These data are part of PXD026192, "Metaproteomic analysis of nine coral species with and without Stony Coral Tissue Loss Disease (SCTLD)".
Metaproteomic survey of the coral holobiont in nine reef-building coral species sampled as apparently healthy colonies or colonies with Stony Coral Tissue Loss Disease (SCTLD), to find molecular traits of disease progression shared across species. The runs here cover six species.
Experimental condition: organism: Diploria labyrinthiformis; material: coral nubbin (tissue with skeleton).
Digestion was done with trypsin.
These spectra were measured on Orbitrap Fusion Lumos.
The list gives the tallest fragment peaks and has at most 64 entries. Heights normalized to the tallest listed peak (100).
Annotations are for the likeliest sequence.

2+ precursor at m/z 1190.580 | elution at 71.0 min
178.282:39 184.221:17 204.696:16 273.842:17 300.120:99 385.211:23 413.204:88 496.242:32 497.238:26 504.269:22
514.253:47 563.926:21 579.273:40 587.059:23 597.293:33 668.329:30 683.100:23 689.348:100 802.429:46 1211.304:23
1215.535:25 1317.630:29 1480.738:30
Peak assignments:
689.348	y(6)
300.120	b(3)
413.204	b(4)
514.253	b(5)
802.429	y(7)
597.293	b(6)-H2O
496.242	b(5)-H2O
668.329	b(7)-H2O
385.211	a(4)
504.269	y(4)
Matches: {"[Acetyl]-AADLTTADVYEDASLIGQDIEK": 0.90}
PTMs: acetylation on the N-terminus | Molecular formula: C102H162N24O41